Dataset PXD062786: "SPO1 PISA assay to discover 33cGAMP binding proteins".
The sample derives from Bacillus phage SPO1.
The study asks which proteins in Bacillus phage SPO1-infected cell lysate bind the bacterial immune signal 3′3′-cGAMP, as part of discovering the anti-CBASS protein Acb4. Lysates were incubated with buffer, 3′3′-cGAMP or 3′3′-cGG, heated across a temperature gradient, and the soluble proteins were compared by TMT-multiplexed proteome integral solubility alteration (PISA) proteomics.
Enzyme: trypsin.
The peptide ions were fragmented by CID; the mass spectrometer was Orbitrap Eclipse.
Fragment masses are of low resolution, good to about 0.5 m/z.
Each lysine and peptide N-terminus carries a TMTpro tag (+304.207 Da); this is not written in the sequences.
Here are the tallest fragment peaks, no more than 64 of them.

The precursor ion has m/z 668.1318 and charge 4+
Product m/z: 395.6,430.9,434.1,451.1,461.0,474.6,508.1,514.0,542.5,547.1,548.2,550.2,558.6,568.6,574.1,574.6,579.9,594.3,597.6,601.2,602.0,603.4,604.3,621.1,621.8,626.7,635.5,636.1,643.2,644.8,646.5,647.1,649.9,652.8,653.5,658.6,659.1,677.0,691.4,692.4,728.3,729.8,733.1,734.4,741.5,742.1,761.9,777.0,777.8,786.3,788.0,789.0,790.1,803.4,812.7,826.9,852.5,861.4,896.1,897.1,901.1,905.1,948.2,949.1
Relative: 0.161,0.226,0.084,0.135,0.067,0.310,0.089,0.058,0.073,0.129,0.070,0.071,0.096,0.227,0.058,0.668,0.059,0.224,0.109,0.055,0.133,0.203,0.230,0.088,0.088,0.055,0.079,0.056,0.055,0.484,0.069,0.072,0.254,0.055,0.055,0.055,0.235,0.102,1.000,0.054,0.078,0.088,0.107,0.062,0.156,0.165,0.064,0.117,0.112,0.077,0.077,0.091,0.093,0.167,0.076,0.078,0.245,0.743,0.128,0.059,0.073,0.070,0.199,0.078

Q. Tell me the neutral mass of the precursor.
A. (m/z − 1.00728) × 4 = 2668.498 Da.

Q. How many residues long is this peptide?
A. 21 residues.

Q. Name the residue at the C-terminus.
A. Lysine (K).

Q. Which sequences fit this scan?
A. DGEAIASPAATPALPDIARPK
Probability: 99%

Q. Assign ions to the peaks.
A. y_10++ = 691.4 | b_6 or y_14++ = 861.4 | y_14+++ = 574.6 | b_11++ = 644.8 | b_7++ = 474.6 | b_4-H2O or y_17-H2O+++ = 659.1 | b_10++ = 594.3 | b_17++ or b_7 = 948.2 | y_11++ = 742.1 | y_1 = 451.1 | b_5 = 790.1 | y_1-NH3 = 434.1 | y_15++ = 905.1